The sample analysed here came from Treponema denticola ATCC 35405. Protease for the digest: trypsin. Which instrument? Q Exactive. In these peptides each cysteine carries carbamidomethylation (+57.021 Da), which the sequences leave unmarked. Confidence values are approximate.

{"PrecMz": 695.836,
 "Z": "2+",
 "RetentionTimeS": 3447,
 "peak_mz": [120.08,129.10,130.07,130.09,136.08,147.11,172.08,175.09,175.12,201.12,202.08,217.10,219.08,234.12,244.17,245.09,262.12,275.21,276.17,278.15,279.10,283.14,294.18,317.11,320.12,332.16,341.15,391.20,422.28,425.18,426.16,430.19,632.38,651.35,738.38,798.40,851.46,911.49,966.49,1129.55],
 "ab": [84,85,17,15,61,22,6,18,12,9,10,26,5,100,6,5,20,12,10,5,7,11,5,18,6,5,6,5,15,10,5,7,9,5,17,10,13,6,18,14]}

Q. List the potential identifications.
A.
1. NFYDLSNDFKK (high)

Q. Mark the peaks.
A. 234.12 -> a_2 | 129.10 -> y_1-H2O | 120.08 -> imm F | 136.08 -> imm Y | 147.11 -> y_1 | 262.12 -> b_2 | 966.49 -> y_8 | 317.11 -> int(SND) | 738.38 -> y_6 | 130.09 -> y_1-NH3 | 422.28 -> y_3 | 1129.55 -> y_9 | 851.46 -> y_7 | 275.21 -> y_2 | 202.08 -> int(SN) | 425.18 -> b_3 | 276.17 -> int(FK) | 201.12 -> int(LS) | 279.10 -> int(YD) | 430.19 -> int(DLSN) | 651.35 -> y_5 | 426.16 -> int(FYD) | 245.09 -> b_2-NH3 | 391.20 -> int(DFK)

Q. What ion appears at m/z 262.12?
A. The identity of the m/z 262.12 peak is b_2: the first 2 residues (NF), charge 1+.

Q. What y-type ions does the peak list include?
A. y1, y2, y3, y5, y6, y7, y8 and y9.

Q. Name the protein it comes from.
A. Antitoxin (TDE_1787, Q73LS5), residues 21 to 31.